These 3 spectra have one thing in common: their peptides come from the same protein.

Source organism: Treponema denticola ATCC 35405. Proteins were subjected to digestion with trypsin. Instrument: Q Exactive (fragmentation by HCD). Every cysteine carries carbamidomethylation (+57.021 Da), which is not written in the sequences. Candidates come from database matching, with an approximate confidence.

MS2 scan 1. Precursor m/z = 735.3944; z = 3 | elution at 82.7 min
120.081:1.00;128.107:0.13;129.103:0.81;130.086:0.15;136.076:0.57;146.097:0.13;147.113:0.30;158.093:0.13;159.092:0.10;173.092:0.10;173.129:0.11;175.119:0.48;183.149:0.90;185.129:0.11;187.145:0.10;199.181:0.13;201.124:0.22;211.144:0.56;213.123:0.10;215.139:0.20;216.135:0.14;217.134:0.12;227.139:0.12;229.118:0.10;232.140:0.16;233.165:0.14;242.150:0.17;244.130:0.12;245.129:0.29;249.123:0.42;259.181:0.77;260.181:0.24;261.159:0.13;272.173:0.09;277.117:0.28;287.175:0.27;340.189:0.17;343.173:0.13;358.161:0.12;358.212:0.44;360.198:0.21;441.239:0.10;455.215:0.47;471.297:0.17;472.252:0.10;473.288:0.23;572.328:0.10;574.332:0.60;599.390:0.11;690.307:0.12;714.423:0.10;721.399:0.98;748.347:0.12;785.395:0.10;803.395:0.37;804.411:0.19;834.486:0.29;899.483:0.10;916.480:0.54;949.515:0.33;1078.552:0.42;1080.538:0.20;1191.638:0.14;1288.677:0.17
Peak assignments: 120.08 F immonium, 158.09 y(1)-NH3, 175.12 y(1), 232.14 y(2), 340.19 internal PIE, 343.17 y(3)-NH3, 358.16 internal IED, 358.21 internal PFL, 360.20 y(3), 455.22 internal PIED, 471.30 internal PFLL, 473.29 y(4), 574.33 y(5), 690.31 b(6), 721.40 y(6), 785.40 b(7)-H2O, 803.40 b(7), 834.49 y(7), 916.48 b(8), 949.52 y(8), 1078.55 y(9), 1191.64 y(10), 1288.68 y(11)
Sequences that fit: {"DSDKPFLLPIEDIFTIQGR": "99%"}

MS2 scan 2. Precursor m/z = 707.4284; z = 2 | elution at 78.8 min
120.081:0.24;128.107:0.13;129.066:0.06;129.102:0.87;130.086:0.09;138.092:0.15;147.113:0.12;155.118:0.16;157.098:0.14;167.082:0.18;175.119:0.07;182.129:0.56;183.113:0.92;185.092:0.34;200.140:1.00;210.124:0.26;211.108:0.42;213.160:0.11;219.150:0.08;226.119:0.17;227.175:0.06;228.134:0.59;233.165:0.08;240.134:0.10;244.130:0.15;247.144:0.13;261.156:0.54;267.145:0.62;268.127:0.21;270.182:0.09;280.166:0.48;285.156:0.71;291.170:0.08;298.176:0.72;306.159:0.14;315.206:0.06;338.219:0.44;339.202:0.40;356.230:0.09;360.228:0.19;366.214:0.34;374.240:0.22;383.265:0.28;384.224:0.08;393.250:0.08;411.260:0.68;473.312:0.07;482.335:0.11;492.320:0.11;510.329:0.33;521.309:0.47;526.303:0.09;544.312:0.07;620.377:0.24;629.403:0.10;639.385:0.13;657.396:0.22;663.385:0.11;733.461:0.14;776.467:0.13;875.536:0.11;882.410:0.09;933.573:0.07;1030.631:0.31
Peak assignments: 120.08 F immonium, 129.10 y(1)-H2O, 130.09 y(1)-NH3, 147.11 y(1), 157.10 internal VG, 167.08 internal PS-H2O, 185.09 internal PS, 200.14 a(2), 210.12 b(2)-H2O, 211.11 b(2)-NH3, 213.16 internal IV, 219.15 internal VF-CO, 227.18 internal II, 228.13 b(2), 244.13 y(2)-NH3, 247.14 internal VF, 261.16 y(2), 267.15 b(3)-H2O, 268.13 b(3)-NH3, 280.17 internal PSI-H2O, 285.16 b(3), 298.18 internal PSI, 356.23 y(3)-H2O, 360.23 internal IVF, 366.21 b(4)-H2O, 374.24 y(3), 384.22 b(4), 411.26 internal PSII, 473.31 internal IIVF, 510.33 internal PSIIV, 521.31 y(4), 620.38 y(5), 657.40 internal PSIIVF, 663.39 b(7)-H2O, 733.46 y(6), 776.47 b(8)-H2O, 875.54 b(9)-H2O, 933.57 y(8), 1030.63 y(9)
Sequences that fit: {"QVGVPSIIVFLNK": "99%"}

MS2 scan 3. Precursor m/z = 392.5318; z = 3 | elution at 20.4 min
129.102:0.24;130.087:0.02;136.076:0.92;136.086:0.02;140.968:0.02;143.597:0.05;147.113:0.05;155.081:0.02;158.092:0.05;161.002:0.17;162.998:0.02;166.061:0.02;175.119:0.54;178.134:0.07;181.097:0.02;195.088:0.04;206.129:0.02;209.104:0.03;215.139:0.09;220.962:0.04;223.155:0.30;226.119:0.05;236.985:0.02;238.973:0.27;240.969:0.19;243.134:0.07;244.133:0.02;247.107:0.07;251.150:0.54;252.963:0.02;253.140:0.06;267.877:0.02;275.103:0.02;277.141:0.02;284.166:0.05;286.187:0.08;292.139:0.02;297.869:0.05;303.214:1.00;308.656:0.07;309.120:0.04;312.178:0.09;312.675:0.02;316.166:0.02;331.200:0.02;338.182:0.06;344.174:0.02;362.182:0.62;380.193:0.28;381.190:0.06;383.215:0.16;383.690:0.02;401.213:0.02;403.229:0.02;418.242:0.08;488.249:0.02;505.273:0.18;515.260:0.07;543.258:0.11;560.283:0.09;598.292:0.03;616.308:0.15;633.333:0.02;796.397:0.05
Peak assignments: 136.08 Y immonium, 143.60 y(2)-NH3 2+, 158.09 y(1)-NH3, 175.12 y(1), 215.14 internal LE-CO, 223.16 a(2), 243.13 internal LE, 244.13 y(4)-H2O 2+, 251.15 b(2), 253.14 y(4) 2+, 286.19 y(2)-NH3, 303.21 y(2), 308.66 y(5)-NH3 2+, 362.18 b(3)-H2O, 380.19 b(3), 401.21 y(3)-NH3, 418.24 y(3), 488.25 y(4)-NH3, 505.27 y(4), 515.26 a(4), 543.26 b(4), 616.31 y(5)-NH3, 633.33 y(5), 796.40 y(6)
Sequences that fit: {"HLEYQSDKR": "99%"}

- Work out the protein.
  Elongation factor Tu (tuf, Q73PN3).

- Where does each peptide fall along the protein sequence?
  HLEYQSDKR (67-75), QVGVPSIIVFLNK (125-137), DSDKPFLLPIEDIFTIQGR (207-225).

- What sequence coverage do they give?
  Residue count: 41 covered of 395 total (10%).